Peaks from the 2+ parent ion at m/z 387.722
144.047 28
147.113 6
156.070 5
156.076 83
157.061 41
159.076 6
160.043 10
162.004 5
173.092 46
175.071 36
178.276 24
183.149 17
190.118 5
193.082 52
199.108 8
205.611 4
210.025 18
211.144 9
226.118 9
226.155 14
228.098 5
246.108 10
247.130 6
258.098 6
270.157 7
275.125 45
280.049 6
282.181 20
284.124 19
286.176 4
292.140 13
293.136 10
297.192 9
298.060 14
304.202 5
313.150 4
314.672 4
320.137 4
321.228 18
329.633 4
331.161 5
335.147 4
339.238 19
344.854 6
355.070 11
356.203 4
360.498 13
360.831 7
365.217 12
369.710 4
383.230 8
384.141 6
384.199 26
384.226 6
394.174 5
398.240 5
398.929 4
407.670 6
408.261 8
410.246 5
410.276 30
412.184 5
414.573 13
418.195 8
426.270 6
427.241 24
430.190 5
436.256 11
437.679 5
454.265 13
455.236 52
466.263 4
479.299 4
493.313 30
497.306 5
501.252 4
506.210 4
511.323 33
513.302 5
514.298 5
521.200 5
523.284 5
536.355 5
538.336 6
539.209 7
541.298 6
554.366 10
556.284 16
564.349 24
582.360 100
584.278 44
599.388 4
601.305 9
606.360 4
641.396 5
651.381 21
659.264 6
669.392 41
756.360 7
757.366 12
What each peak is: 175.071: y2-H2O; 193.082: y2; 226.155: b2; 246.108: y3-H2O; 282.181: int PIA; 286.176: int IAT; 321.228: b3-H2O; 331.161: int ATAS; 339.238: b3; 383.230: int PIAT; 410.276: b4; 418.195: y5-H2O; 454.265: int PIATA; 493.313: b5-H2O; 511.323: b5; 541.298: int PIATAS; 554.366: a6; 564.349: b6-H2O; 582.360: b6; 641.396: a7; 651.381: b7-H2O; 669.392: b7
Peptide call: KPIATASS
Confidence: 99%
Modified residues: none | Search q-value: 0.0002 | Residues the ladder does not order: K1-P2

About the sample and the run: The study covers Homo sapiens and Mus musculus. The sample: genotype: JMJD5 catalytically dead mutant. The protein sample was treated with trypsin for digestion. Acquired on Orbitrap Fusion Lumos with HCD.